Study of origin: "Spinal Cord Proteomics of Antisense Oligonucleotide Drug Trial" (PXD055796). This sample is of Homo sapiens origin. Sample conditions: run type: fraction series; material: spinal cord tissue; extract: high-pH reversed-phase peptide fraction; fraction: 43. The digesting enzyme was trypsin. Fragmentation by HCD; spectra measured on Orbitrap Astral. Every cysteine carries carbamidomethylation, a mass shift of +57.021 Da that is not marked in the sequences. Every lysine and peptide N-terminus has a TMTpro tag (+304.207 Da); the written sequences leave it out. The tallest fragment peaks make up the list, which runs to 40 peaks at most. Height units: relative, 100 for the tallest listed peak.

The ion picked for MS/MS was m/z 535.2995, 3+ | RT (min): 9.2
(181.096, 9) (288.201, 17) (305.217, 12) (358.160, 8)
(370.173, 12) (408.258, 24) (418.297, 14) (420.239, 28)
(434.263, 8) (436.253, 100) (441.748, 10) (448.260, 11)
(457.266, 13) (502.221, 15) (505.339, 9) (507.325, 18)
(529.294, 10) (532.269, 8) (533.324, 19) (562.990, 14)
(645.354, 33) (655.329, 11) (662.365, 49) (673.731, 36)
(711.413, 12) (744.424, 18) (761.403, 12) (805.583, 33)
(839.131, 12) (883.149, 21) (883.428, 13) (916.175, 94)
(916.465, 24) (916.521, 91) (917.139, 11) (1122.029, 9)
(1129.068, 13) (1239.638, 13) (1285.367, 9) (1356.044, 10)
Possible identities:
  DLEPTVIDEIR - 99%
Calculated mass: 1602.8789 Da
Precursor error: -1.4 ppm
Bonds covered: 7 of 10
Species: Homo sapiens
Peak assignments:
y2 288.20
int(IDE) 358.16
b1 420.24
parent-H2O 3+ 529.29
y4 532.27
b2 533.32
y5 645.35
int(PTVIDE) 655.33
b3 662.37
y6 744.42